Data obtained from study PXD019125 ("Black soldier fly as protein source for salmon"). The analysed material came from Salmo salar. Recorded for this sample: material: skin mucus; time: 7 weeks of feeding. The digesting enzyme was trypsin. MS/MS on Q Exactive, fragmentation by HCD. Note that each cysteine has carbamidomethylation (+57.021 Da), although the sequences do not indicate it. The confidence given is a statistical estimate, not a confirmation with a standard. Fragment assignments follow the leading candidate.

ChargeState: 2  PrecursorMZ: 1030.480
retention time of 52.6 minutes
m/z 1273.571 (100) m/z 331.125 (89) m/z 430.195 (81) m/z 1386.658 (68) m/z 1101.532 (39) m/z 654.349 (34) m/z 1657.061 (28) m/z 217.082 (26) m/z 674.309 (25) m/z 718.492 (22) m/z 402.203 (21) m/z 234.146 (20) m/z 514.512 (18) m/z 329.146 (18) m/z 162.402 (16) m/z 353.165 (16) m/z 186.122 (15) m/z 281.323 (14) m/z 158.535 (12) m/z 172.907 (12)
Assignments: 217.082 b2, 234.146 y2, 329.146 DNV internal, 331.125 b3, 402.203 a4, 430.195 b4, 654.349 y6, 1101.532 y10, 1273.571 y12, 1386.658 y13
Proposed peptides: {"TDNVMILGDFNADGSYLSK": "good"}
Elemental formula: C89H138N22O32S | Share of listed intensity explained: 74% | Bonds covered: 8 of 18 | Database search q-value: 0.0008 | Measured neutral mass: 2058.945 Da